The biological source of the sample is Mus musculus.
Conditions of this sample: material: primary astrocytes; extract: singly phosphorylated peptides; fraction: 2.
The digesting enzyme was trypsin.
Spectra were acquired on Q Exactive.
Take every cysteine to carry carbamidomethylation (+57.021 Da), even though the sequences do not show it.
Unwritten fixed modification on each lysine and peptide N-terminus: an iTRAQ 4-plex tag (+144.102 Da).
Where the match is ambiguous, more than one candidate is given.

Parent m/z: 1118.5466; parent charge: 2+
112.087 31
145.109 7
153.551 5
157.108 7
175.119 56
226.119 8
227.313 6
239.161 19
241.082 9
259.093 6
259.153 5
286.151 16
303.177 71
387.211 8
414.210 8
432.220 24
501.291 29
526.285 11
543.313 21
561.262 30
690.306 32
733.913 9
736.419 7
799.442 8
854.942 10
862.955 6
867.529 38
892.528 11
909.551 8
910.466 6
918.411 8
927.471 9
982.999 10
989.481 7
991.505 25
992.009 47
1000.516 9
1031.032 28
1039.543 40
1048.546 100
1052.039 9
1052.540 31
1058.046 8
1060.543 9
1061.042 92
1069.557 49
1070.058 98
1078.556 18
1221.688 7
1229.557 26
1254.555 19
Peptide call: NQRPLRS(ph)LEVEEEEQR (99%)
PTMs: phosphorylation on S7
Monoisotopic mass: 2235.0767 Da
Error: +0.9 ppm
Backbone bonds with an ion: 10 of 15
Explained peaks: 175.12 [y1] | 303.18 [y2] | 432.22 [y3] | 561.26 [y4] | 690.31 [y5] | 918.41 [y7] | 989.48 [y15++] | 259.15 [b1] | 387.21 [b2] | 543.31 [b3] | 909.55 [b6] | 157.11 [y1-H2O] | 286.15 [y2-NH3] | 414.21 [y3-H2O] | 1229.56 [y10-H3PO4] | 526.29 [b3-NH3] | 736.42 [b5-NH3] | 892.53 [b6-NH3] | 1069.56 [precursor-H3PO4++] | 112.09 [R-NH3 immonium] | 145.11 [intact tag] | 1070.06 [precursor-H3PO4++ 13C]